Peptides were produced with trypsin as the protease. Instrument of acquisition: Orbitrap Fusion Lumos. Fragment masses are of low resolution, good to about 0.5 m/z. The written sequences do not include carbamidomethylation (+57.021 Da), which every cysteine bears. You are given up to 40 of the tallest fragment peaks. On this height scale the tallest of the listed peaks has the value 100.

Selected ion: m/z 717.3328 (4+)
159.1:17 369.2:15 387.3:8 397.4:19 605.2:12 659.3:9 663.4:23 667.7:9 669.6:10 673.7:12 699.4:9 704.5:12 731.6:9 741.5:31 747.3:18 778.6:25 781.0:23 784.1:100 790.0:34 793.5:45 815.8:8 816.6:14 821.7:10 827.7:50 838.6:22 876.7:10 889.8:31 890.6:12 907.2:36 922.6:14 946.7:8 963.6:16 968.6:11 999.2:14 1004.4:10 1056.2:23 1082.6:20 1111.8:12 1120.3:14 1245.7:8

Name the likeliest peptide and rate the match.
EAWLQQNALHDVDTYCEPEKTYR
Match confidence: 0.99

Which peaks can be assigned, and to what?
{"793.5": "y6", "397.4": "y6++", "922.6": "y7", "1082.6": "y8", "1245.7": "y9", "731.6": "y11++", "781.0": "y12++", "838.6": "y13++", "907.2": "y14++", "605.2": "y14+++", "963.6": "y15++", "999.2": "y16++", "1056.2": "y17++", "704.5": "y17+++", "1120.3": "y18++", "747.3": "y18+++", "790.0": "y19+++", "827.7": "y20+++", "889.8": "y21+++", "387.3": "b3", "369.2": "b3-H2O", "159.1": "imm(W)"}

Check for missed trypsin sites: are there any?
Yes, 1; the enzyme did not cut after K20.

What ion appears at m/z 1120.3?
Peak at m/z 1120.3, assigned y18++: the last 18 residues (QNALHDVDTYCEPEKTYR), charge 2+.